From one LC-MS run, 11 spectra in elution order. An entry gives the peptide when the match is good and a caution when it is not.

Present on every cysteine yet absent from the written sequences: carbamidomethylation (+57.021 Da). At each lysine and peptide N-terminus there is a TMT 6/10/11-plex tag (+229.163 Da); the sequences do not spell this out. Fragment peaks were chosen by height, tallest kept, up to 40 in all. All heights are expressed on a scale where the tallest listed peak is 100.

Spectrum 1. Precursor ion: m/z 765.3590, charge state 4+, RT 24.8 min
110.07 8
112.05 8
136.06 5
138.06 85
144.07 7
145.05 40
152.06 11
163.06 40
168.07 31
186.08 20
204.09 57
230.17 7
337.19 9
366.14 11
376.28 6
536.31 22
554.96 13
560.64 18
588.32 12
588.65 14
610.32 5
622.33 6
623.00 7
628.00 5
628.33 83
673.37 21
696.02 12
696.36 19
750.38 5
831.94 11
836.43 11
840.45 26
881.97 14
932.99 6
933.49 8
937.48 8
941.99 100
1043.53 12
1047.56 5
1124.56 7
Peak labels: y1 +K = 376.28, y2 +C = 536.31, y3 +H = 673.37, y3++ = 337.19, y4 +Y = 836.43, y5 +T = 937.48, HexNAc fragment oxonium = 138.06, HexNAc fragment oxonium = 144.07, HexNAc-2H2O oxonium = 168.07, HexNAc-H2O oxonium = 186.08, HexNAc oxonium = 204.09, HexHexNAc oxonium = 366.14, Y0+++ = 560.64, Y1+++ = 628.33, Y2+++ = 696.02, Y0++ = 840.45, Y1++ = 941.99, Y2++ = 1043.53, Y3++ = 1124.56, immonium H = 110.07, tag ion = 230.17, Y2+++ 13C = 696.36
Potential peptides:
  ASQNITYHCK, glycosylated (about 1379 Da of glycan, composition uncertain) (very likely)
Neutral mass: 3057.407 Da

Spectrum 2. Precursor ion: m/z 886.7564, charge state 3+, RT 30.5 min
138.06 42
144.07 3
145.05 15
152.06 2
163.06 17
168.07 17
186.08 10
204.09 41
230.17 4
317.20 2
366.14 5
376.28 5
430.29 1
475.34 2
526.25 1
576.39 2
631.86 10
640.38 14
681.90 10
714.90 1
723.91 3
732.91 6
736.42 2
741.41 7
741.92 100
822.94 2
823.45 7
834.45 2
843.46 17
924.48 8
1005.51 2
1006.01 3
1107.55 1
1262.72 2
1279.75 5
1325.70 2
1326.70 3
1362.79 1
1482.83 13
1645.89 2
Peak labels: y1 +K = 376.28, y2 +V = 475.34, y3 +T = 576.39, y4 +C = 736.42, b1 +S = 317.20, b2 +L = 430.29, HexNAc fragment oxonium = 138.06, HexNAc fragment oxonium = 144.07, HexNAc-2H2O oxonium = 168.07, HexNAc-H2O oxonium = 186.08, HexNAc oxonium = 204.09, HexHexNAc oxonium = 366.14, Y0++ = 640.38, Y1++ = 741.92, Y2++ = 843.46, Y3++ = 924.48, Y4++ = 1005.51, Y0 = 1279.75, Y1 = 1482.83, tag ion = 230.17, Y4++ 13C = 1006.01
Potential peptides:
  SLNCTVK carrying about 1379 Da of N-glycan of unsettled composition (very likely)
Neutral mass: 2657.247 Da

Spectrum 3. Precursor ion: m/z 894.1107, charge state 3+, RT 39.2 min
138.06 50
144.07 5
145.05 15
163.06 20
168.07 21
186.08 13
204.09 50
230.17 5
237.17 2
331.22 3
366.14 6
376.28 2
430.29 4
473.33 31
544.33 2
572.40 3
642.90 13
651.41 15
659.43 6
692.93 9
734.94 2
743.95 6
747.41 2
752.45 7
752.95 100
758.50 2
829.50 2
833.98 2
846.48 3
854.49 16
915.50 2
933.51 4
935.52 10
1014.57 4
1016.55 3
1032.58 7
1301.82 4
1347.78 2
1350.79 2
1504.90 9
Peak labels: y1 +K = 376.28, y2 +P = 473.33, y2++ = 237.17, y3 +V = 572.40, y4 +S = 659.43, y5 +V = 758.50, b1 +T = 331.22, b2 +V = 430.29, b3 +N = 544.33, b6 +VSV = 829.50, HexNAc fragment oxonium = 138.06, HexNAc fragment oxonium = 144.07, HexNAc-2H2O oxonium = 168.07, HexNAc-H2O oxonium = 186.08, HexNAc oxonium = 204.09, HexHexNAc oxonium = 366.14, Y0++ = 651.41, Y1++ = 752.95, Y2++ = 854.49, Y3++ = 935.52, Y4++ = 1016.55, Y0 = 1301.82, Y1 = 1504.90, tag ion = 230.17
Potential peptides:
  TVNVSVPK with an N-glycan of about 1378 Da, composition not settled (very likely)
Neutral mass: 2679.310 Da

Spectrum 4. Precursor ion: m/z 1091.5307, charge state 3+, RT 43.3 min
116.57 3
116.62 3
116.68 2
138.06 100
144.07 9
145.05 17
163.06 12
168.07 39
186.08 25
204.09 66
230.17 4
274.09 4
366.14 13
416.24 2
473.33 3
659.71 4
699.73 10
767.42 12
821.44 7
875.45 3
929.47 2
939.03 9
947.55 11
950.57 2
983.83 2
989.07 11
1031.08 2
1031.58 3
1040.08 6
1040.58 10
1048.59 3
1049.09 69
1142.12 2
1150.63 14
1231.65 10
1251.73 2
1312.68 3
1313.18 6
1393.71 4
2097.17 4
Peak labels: y2 +PK = 473.33, y6 = 950.57, y9 +STL = 1251.73, b2 +GE = 416.24, HexNAc fragment oxonium = 138.06, HexNAc fragment oxonium = 144.07, HexNAc-2H2O oxonium = 168.07, HexNAc-H2O oxonium = 186.08, HexNAc oxonium = 204.09, HexHexNAc oxonium = 366.14, Y1+++ = 699.73, Y2+++ = 767.42, Y3+++ = 821.44, Y4+++ = 875.45, Y5+++ = 929.47, Y0++ = 947.55, Y1++ = 1049.09, Y2++ = 1150.63, Y3++ = 1231.65, Y4++ = 1312.68, Y5++ = 1393.71, Y1 = 2097.17, tag ion = 230.17, Y4++ 13C = 1313.18
Potential peptides:
  GELNSTLFSSRPK with an N-glycan of about 1378 Da, composition not settled (very likely)
Neutral mass: 3271.570 Da

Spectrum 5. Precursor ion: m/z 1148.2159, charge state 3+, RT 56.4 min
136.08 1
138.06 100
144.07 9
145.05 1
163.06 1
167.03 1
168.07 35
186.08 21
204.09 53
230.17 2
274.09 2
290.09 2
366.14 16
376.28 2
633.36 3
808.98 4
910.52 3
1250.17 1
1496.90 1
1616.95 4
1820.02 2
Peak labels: nothing assigned
Potential peptides: none found
Neutral mass: 3441.626 Da

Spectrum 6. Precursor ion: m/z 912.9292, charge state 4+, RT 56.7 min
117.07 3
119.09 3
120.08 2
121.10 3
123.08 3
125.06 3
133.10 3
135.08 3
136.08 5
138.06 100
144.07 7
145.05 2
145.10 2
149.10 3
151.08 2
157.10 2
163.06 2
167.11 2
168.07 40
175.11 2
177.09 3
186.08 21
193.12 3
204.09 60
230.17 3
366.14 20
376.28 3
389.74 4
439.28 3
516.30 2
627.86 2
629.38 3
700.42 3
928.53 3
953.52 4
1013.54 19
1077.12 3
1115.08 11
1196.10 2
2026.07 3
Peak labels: b3 +ATN = 516.30, b4 +L = 629.38, b5 +A = 700.42, b7 +LD = 928.53, HexNAc fragment oxonium = 138.06, HexNAc fragment oxonium = 144.07, HexNAc-2H2O oxonium = 168.07, HexNAc-H2O oxonium = 186.08, HexNAc oxonium = 204.09, HexHexNAc oxonium = 366.14, Y1++ = 1013.54, Y2++ = 1115.08, Y3++ = 1196.10, Y1 = 2026.07, immonium F = 120.08, tag ion = 230.17
Potential peptides:
  ATNLALDAVFNSTTR plus an N-glycan near 1826 Da; its composition is open (very likely)
Neutral mass: 3647.688 Da

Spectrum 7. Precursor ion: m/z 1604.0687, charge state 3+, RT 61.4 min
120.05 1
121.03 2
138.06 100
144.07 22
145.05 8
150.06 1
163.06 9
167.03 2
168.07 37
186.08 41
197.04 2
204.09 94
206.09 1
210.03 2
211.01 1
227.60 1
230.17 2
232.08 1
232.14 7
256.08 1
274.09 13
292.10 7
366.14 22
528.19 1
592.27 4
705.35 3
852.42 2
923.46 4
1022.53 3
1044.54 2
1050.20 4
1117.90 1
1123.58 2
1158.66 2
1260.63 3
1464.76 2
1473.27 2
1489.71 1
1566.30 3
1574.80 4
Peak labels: y2 +GR = 232.14, y6 = 592.27, y7 +L = 705.35, y8 +F = 852.42, y9 +A = 923.46, y10 +V = 1022.53, y11 +T = 1123.58, y12 +H = 1260.63, y14 +ND = 1489.71, HexNAc fragment oxonium = 138.06, HexNAc fragment oxonium = 144.07, HexNAc-2H2O oxonium = 168.07, HexNAc-H2O oxonium = 186.08, HexNAc oxonium = 204.09, HexHexNAc oxonium = 366.14, Hex2HexNAc oxonium = 528.19, Y1+++ = 1050.20, Y2+++ = 1117.90, Y0++ = 1473.27, Y1++ = 1574.80, tag ion = 230.17
Potential peptides:
  GGLNLTAVTVTAENDHTVAFLGTSDGR carrying about 1865 Da of N-glycan of unsettled composition (very likely)
Neutral mass: 4809.184 Da

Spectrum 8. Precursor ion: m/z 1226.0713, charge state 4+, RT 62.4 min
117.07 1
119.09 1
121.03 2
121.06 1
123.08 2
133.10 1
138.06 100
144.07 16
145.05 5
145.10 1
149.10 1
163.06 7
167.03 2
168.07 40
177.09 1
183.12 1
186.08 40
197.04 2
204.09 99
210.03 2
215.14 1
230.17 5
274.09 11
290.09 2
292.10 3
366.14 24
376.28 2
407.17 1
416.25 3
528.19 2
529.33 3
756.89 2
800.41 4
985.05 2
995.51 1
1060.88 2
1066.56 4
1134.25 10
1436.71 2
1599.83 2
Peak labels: y2 +PV = 215.14, b1 +W = 416.25, b2 +I = 529.33, b10++ = 756.89, b11 +S = 1599.83, b11++ = 800.41, HexNAc fragment oxonium = 138.06, HexNAc fragment oxonium = 144.07, HexNAc-2H2O oxonium = 168.07, HexNAc-H2O oxonium = 186.08, HexNAc oxonium = 204.09, HexHexNAc oxonium = 366.14, Hex2HexNAc oxonium = 528.19, Y0+++ = 1066.56, Y1+++ = 1134.25, tag ion = 230.17
Potential peptides:
  WIPENRDCLVSPPFSYNGTYKPV with an N-glycan of about 1703 Da, composition not settled, taking the precursor as the M+1 isotope peak (very likely)
Neutral mass: 4900.256 Da

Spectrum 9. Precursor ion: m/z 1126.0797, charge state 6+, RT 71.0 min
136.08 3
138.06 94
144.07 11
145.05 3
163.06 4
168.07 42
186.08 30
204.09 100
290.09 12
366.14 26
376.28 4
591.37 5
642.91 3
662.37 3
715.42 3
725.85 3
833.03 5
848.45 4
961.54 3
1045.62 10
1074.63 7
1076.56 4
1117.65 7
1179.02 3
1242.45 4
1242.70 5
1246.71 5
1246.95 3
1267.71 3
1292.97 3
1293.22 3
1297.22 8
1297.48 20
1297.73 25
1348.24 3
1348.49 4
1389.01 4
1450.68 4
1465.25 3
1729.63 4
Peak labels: nothing assigned
Potential peptides: none found
Neutral mass: 6750.435 Da

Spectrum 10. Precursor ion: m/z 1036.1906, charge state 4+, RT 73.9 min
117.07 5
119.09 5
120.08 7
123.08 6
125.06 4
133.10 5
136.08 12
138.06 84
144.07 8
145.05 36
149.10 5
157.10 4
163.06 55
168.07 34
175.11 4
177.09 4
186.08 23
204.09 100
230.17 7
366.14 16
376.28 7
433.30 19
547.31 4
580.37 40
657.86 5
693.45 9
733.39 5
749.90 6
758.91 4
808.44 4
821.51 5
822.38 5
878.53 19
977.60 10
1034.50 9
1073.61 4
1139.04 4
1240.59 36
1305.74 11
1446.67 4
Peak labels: nothing assigned
Potential peptides: no peptide assigned
Neutral mass: 4140.733 Da

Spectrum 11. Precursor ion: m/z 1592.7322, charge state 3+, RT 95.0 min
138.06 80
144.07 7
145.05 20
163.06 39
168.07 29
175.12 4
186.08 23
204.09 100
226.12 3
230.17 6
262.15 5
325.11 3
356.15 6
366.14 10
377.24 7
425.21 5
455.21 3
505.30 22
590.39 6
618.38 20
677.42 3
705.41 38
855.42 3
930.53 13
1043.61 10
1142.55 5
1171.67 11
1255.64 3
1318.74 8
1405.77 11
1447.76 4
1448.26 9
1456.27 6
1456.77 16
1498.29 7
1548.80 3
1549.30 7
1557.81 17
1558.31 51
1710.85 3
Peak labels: y1 +R = 175.12, y2 +S = 262.15, y3 +Y = 425.21, b1 +F = 377.24, b2 +Q = 505.30, b3 +I = 618.38, b4 +S = 705.41, b6 +PQ = 930.53, b7 +L = 1043.61, b8 +Q = 1171.67, b9 +F = 1318.74, b10 +S = 1405.77, a3 = 590.39, a4 = 677.42, HexNAc fragment oxonium = 138.06, HexNAc fragment oxonium = 144.07, HexNAc-2H2O oxonium = 168.07, HexNAc-H2O oxonium = 186.08, HexNAc oxonium = 204.09, HexHexNAc oxonium = 366.14, Y0++ = 1456.27, Y1++ = 1557.81, internal PQ = 226.12, internal PEE = 356.15, internal PEEV = 455.21, tag ion = 230.17, Y0++ 13C = 1456.77, Y1++ 13C = 1558.31
Potential peptides:
  FQISPQLQFSPEEVLGMVLN(HexNAc2Hex9)YSR (very likely)
Calculated mass: 4775.1494 Da
Neutral mass: 4775.175 Da

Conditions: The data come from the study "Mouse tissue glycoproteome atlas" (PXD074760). The sample under study is from Mus musculus. Sample conditions: strain: C57BL/6N; material: small intestine; extract: glycopeptide enriched (ZIC-HILIC); sex: 5 male and 5 female mice plus pooled reference in one TMT set. The proteins were cleaved with trypsin. Fragmentation: HCD; instrument: Orbitrap Exploris 240.